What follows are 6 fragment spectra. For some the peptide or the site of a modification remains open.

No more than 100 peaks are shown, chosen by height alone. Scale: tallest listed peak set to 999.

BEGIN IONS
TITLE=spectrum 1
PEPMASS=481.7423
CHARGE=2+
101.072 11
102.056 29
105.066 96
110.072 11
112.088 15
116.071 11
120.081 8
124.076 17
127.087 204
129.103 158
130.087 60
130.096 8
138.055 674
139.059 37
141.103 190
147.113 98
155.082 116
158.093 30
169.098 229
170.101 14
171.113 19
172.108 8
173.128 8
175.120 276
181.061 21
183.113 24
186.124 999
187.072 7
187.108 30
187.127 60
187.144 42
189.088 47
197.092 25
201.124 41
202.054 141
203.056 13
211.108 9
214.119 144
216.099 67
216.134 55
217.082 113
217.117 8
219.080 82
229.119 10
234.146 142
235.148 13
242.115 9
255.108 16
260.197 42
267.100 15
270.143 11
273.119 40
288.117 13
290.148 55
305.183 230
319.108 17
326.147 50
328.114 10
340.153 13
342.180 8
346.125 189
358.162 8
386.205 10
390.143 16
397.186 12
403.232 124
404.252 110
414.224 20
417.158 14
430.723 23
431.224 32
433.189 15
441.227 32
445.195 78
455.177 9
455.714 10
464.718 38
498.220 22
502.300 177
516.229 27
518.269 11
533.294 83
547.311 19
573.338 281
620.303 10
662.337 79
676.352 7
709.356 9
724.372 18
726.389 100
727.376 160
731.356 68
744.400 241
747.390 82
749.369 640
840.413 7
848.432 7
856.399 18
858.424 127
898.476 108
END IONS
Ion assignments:
ion	m/z
y1 +K	147.113
y2 +S	234.146
y3 +A	305.183
y4 +V	404.252
y5 +E	533.294
y6 +E	662.337
y7 +S	749.369
y8 +V	848.432
b2 +NV	214.119
y1-H2O	129.103
y1-NH3	130.087
y2-H2O	216.134
y2-NH3	217.117
y7-H2O	731.356
b2-NH3	197.092
a2	186.124
internal-SEE-H2O	328.114
internal-EEV-H2O	340.153
internal-SEE	346.125
internal-EEV	358.162
internal-VSEE	445.195
E immonium	102.056
a2 isotope	187.127
y2 isotope	235.148
Assignment: NVSEEVASK, high
Backbone bonds with an ion: 8 of 8
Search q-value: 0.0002
Protein: Triosephosphate isomerase, chloroplastic (TIM, Q9SKP6)
Location: 255-263
Species: Arabidopsis thaliana
Residues whose order the peaks leave open: none

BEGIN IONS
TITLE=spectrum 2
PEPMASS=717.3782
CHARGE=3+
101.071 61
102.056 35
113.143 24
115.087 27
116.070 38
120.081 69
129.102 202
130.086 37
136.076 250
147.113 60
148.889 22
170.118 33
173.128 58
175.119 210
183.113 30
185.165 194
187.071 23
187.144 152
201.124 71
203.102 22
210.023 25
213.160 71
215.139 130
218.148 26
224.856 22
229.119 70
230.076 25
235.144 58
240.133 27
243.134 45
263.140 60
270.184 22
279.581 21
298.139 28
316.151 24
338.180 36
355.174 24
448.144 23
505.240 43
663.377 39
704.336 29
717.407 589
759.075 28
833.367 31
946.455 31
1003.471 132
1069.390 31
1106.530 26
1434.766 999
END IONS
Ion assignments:
ion	m/z
y1 +R	175.119
b2 +TT	203.102
b7	704.336
b8 +E	833.367
E immonium	102.056
Assignment: TTVVMGDEVDKEILKM(ox)VAR, low or TTVVM(ox)GDEVDKEILKMVAR, very low

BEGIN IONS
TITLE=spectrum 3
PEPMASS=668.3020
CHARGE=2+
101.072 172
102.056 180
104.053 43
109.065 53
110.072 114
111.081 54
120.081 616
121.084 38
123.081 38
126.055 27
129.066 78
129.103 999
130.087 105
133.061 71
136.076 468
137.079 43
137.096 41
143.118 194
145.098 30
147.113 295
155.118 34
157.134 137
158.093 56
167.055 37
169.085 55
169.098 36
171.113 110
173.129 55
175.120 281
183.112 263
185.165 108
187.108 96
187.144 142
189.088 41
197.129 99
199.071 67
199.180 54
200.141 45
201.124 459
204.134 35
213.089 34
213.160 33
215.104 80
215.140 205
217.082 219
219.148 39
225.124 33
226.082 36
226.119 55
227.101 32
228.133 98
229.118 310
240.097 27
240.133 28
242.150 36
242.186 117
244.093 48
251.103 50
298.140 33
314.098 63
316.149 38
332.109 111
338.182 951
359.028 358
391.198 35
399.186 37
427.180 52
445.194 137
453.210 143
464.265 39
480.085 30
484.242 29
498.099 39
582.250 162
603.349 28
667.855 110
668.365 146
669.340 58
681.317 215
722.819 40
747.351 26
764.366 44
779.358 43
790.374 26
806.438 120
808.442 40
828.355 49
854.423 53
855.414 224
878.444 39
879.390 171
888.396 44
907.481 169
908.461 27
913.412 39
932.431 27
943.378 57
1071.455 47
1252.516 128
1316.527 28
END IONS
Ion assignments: none made
Assignment: no peptide assigned

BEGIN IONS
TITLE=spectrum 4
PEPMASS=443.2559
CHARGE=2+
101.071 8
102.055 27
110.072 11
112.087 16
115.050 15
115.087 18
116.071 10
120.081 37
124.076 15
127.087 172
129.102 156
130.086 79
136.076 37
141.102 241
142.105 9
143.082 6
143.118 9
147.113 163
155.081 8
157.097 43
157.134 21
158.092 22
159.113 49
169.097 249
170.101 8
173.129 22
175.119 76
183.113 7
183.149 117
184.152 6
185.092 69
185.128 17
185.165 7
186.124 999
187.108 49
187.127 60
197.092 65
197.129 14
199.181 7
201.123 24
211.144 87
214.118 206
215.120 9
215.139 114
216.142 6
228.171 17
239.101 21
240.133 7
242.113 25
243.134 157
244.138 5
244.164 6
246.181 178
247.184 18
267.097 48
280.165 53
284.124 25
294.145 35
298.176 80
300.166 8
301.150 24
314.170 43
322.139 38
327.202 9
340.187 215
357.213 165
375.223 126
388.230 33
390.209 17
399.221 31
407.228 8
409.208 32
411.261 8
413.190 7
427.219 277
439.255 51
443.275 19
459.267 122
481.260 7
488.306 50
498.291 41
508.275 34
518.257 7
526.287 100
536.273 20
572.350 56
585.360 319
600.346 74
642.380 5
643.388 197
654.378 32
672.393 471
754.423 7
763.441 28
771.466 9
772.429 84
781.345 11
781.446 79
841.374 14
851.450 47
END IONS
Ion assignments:
ion	m/z
y1 +K	147.113
y2 +V	246.181
y3 +E	375.223
y4 +I	488.306
y5 +P	585.360
y6 +S	672.393
y7 +V	771.466
b2 +NV	214.118
b3 +S	301.150
y1-H2O	129.102
y1-NH3	130.086
y2-H2O	228.171
y3-H2O	357.213
y6-H2O	654.378
b2-NH3	197.092
b3-NH3	284.124
a2	186.124
internal-SP-CO	157.097
internal-VS-CO	159.113
internal-VS-H2O	169.097
internal-PI-CO	183.149
internal-SP	185.092
internal-VS	187.108
internal-PI	211.144
internal-IE-CO	215.139
internal-IE	243.134
internal-SPI-H2O	280.165
internal-SPI	298.176
internal-PIE	340.187
internal-SPIE	427.219
internal-PIEV	439.255
E immonium	102.055
internal-VS-H2O isotope	170.101
internal-PI-CO isotope	184.152
a2 isotope	187.127
b2 isotope	215.120
internal-IE-CO isotope	216.142
internal-IE isotope	244.138
y2 isotope	247.184
Assignment: NVSPIEVK, fairly high
Backbone bonds with an ion: 7 of 7
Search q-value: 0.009
Residues whose order the peaks leave open: none

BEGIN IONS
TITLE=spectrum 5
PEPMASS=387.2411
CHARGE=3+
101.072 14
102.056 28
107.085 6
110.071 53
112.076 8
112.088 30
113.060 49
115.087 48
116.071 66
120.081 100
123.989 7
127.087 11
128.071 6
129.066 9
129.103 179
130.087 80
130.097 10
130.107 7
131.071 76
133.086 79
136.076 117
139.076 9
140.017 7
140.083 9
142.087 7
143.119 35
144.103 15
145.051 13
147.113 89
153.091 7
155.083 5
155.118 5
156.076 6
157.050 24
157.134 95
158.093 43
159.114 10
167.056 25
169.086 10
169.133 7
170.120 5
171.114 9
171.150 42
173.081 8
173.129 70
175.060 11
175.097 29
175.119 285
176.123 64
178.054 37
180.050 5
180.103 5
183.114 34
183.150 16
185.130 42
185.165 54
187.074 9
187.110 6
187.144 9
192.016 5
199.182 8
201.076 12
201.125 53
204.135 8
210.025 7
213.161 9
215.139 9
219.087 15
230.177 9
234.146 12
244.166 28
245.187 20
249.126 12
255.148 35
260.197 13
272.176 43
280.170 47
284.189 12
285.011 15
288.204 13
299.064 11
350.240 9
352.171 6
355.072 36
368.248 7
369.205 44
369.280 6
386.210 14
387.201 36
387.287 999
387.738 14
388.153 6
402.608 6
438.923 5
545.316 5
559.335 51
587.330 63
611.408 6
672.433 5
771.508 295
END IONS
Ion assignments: none made
Assignment: unassigned

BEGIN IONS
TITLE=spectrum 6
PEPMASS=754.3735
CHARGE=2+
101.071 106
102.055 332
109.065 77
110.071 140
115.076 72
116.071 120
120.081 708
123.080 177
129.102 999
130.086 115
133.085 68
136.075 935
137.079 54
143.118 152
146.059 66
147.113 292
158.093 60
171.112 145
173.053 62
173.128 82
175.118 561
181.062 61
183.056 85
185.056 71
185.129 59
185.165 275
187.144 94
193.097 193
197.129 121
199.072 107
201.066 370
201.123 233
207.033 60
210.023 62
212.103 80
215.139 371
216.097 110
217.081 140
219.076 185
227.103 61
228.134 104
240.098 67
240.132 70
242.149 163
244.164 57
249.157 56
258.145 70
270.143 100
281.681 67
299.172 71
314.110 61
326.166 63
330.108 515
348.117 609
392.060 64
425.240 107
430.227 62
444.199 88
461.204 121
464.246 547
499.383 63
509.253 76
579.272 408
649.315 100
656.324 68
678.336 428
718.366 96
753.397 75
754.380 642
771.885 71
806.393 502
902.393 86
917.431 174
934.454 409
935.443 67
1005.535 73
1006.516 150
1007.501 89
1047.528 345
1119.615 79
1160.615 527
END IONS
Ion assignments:
ion	m/z
y1 +R	175.118
y6	649.315
y10	1047.528
y11 +L	1160.615
b3 +MES	348.117
b4 +L	461.204
y1-NH3	158.093
b3-H2O	330.108
E immonium	102.055
Assignment: MESLPTTVSGKSDR, very low or MSELPTTVSGKSDR, very low

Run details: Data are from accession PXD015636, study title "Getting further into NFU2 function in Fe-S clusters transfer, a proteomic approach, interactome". Sample organism: Arabidopsis thaliana. Digestion: trypsin. Acquisition was done on Q Exactive. Fragment m/z values are singly charged equivalents where a charge could be assigned, and as recorded otherwise.